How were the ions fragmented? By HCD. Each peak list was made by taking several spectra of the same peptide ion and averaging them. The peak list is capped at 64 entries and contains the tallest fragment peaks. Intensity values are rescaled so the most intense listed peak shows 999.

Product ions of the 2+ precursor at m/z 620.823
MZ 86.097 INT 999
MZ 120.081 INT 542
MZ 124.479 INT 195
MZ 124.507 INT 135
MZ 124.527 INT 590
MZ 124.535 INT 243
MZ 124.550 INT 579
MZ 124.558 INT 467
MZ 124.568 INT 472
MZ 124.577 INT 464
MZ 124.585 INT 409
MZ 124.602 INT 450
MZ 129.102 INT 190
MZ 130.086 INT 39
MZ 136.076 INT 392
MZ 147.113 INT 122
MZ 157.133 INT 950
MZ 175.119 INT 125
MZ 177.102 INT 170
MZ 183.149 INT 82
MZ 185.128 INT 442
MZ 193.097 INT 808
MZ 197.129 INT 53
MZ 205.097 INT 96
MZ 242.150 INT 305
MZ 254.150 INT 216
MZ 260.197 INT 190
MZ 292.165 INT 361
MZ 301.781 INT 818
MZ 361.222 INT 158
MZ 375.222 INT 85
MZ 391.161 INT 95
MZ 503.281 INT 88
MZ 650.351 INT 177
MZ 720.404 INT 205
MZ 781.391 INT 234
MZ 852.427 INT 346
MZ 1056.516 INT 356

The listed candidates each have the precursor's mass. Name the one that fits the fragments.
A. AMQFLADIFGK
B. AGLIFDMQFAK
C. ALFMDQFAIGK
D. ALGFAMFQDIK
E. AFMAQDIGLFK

It is D, ALGFAMFQDIK.

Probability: 0.99
Fragment ions: L/I immonium = 86.097, a2 = 157.133, F immonium = 120.081, b2 = 185.128, y9 = 1056.516, y7 = 852.427, b3 = 242.150, y6 = 781.391, y1-H2O = 129.102, y2 = 260.197, y5 = 650.351, y1 = 147.113, int. FQD = 391.161, y4 = 503.281, y3 = 375.222, y1-NH3 = 130.086